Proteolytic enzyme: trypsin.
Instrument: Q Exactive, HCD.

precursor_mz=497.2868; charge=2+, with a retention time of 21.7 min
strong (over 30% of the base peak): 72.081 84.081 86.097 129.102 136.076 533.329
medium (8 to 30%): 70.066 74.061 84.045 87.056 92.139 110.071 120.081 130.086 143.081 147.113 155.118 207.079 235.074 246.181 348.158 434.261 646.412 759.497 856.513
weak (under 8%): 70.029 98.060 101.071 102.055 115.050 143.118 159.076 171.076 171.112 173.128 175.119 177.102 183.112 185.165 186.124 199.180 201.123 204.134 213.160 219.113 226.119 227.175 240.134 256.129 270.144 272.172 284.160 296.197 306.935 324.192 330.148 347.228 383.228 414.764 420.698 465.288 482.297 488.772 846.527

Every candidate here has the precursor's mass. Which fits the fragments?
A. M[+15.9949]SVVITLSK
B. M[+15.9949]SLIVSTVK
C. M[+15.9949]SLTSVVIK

Result: B, M[+15.9949]SLIVSTVK.

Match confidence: high, 99%
Assignments: [(72.081, "V immonium"), (74.061, "T immonium"), (84.081, "K-NH3 immonium"), (86.097, "L/I immonium"), (129.102, "y1-H2O"), (130.086, "y1-NH3"), (147.113, "y1"), (171.076, "b2-CH4SO"), (173.128, "internal-SL-CO"), (183.112, "internal-SL-H2O"), (185.165, "internal-IV-CO"), (199.180, "internal-LI-CO"), (201.123, "internal-SL"), (207.079, "a2"), (213.160, "internal-IV"), (227.175, "internal-LI"), (235.074, "b2"), (246.181, "y2"), (284.160, "b3-CH4SO"), (330.148, "b3-H2O"), (347.228, "y3"), (348.158, "b3"), (414.764, "y8-H2O++"), (434.261, "y4"), (465.288, "parent-CH4SO++"), (488.772, "parent-NH3++"), (533.329, "y5"), (646.412, "y6"), (759.497, "y7"), (846.527, "y8")]